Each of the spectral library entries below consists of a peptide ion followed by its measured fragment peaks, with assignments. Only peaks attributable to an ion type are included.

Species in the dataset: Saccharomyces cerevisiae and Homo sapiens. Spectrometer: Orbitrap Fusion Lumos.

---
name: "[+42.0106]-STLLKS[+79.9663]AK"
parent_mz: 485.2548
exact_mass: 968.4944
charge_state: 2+
mzs: [102.055,129.102,147.113,213.087,231.098,287.171,344.182,371.746,415.265,436.267,528.351,641.435]
intensities: [7,27,9,16,9,10,16,17,14,100,31,16]
ann: ["a1","y1-H2O","y1","b2-H2O","b2","y3-H3PO4","b3","y7-H3PO4++","y4-H3PO4","precursor-H3PO4++","y5-H3PO4","y6-H3PO4"]
Confidence in the match: very high, 99%

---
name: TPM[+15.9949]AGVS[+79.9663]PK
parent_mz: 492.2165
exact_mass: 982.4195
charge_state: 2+
mzs: [129.102,130.087,147.113,171.113,181.098,199.108,226.156,244.166,245.096,392.706,409.695,411.165,412.257,441.695,443.231,460.220,469.278,540.317,567.256,638.293,642.292,687.352,721.328,784.403,785.330]
intensities: [28,5,13,20,8,16,7,34,5,100,14,5,4,46,33,8,8,25,10,17,7,23,11,4,11]
ann: ["y1-H2O","y1-NH3","y1","a2","b2-H2O","b2","y2-H2O","y2","int(PM[+15.9949])","y8-H3PO4++","y8-CH4SO++","y3","y4-H3PO4","y8++","precursor-H3PO4++","precursor-CH4SO++","y5-H3PO4","y6-H3PO4","y5","y6","b7-H3PO4","y7-H3PO4","y7-CH4SO","y8-H3PO4","y7"]
Confidence in the match: very high, 99%